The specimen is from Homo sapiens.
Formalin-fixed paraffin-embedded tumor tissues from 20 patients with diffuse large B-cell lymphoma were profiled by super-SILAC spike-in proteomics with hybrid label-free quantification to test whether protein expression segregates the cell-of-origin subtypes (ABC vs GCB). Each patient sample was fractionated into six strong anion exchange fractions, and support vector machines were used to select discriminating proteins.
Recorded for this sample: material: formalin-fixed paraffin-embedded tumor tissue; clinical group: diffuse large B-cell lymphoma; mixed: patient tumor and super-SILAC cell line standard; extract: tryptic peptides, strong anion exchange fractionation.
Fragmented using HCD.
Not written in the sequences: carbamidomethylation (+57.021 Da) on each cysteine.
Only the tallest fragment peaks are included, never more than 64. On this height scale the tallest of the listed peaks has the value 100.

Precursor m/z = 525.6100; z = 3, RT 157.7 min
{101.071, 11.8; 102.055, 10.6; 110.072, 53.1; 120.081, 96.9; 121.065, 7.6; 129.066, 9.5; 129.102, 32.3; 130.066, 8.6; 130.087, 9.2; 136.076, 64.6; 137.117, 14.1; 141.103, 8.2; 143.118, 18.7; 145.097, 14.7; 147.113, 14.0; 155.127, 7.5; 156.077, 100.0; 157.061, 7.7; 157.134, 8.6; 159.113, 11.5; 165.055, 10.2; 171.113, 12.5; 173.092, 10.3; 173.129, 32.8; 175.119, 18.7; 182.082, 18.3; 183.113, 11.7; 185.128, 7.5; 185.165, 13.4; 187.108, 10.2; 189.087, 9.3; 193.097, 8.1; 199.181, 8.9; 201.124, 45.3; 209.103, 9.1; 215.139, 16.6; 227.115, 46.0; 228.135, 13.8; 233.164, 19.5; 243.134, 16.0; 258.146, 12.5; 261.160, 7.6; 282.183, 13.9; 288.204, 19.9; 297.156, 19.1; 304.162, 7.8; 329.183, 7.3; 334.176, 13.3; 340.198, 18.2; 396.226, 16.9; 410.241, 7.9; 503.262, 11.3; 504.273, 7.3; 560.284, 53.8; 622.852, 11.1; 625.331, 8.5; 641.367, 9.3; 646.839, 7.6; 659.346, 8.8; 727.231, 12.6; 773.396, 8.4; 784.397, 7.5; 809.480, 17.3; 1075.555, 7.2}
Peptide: ISVAGVTSSNVGYLAH
How sure: 99%
Runners-up: none close
Modified residues: none
Theoretical neutral mass: 1573.8100 Da
Precursor error: -1.2 ppm
From protein: Aspartate aminotransferase, mitochondrial (GOT2, P00505)
Residues: 408-423
Order not fixed by the main ion series: I1-S2, V3-S9
Peak identities: 156.08 = y1+; 136.08 = imm Y; 560.28 = y5+; 110.07 = imm H; 227.12 = y2+; 201.12 = b2+; 173.13 = a2+; 143.12 = internal VA-CO; 340.20 = y3+; 282.18 = b3-H2O+; 228.14 = internal VAG; 334.18 = internal GYL; 258.15 = internal SVA; 171.11 = internal VA; 101.07 = internal AG-CO; 183.11 = b2-H2O+; 159.11 = internal SV-CO; 503.26 = y4+; 187.11 = internal SV; 129.07 = internal AG; 189.09 = internal TS; 209.10 = y2-H2O+; 659.35 = y6+; 157.13 = internal LA-CO; 773.40 = y7+; 410.24 = b5-H2O+; 185.13 = internal LA; 329.18 = internal AGVT